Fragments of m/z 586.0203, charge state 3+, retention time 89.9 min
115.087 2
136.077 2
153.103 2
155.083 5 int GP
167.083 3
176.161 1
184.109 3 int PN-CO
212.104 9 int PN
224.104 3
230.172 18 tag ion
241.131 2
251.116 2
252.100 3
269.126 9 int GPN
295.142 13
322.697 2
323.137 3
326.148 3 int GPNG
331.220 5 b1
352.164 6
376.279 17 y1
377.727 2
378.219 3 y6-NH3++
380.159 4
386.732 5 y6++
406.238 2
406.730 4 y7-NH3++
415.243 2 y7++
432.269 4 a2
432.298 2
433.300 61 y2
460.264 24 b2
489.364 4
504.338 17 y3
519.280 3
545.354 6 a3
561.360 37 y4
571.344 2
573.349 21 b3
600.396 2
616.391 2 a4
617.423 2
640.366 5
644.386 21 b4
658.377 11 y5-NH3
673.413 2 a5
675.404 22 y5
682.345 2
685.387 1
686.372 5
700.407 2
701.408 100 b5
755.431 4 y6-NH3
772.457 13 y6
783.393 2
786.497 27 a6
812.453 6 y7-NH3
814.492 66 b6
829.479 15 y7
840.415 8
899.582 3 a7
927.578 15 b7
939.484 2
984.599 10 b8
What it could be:
* [TMT6plex]-TEIAGLIGPNGAGK[TMT6plex] (99%)
Modifications: a TMT 6/10/11-plex tag on the N-terminus and a TMT 6/10/11-plex tag on K14
Explained intensity: 86%
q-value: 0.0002
Source protein: ABC transporter related (Dhaf_4923, B8G0I1)
Taxon: Desulfitobacterium hafniense

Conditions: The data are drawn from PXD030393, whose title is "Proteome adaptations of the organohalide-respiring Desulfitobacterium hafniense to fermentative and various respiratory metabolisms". Derived from Desulfitobacterium hafniense DCB-2. Sample details: strain: DCB-2; material: cells; extract: OFF-Gel peptide fraction; fraction: 07. Digestion enzyme: trypsin. Fragmentation by HCD; spectra measured on Orbitrap Fusion Lumos.